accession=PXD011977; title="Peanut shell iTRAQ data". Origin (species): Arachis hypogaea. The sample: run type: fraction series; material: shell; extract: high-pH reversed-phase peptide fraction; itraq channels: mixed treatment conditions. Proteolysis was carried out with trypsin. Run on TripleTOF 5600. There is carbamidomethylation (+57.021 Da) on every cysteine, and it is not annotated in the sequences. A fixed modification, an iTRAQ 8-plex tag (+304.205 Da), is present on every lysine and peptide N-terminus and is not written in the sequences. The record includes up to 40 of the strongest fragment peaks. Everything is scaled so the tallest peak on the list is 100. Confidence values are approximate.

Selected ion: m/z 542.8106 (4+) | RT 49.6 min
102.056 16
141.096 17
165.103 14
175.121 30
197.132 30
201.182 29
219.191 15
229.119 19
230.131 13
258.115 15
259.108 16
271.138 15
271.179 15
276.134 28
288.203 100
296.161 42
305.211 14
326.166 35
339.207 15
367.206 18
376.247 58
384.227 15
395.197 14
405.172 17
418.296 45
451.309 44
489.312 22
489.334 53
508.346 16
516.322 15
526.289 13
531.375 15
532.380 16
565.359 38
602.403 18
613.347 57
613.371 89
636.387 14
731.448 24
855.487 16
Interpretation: ALIEPVESLFEAGGK
Reliability: 0.90
Modifications: only the fixed ones
Molecular formula: C85[13C]14H162N22[15N]2O29
Monoisotopic mass: 2167.2350 Da
Precursor error: -10.0 ppm
Intensity explained: 20%
Cleavages seen: 6 of 14
Order taken from the database: I3-E4, P5-E11, G14-K15
Fragment ions:
intact tag	305.211
b1	376.247
b2	489.334
y2	508.346
y3	565.359
y4	636.387
b4	731.448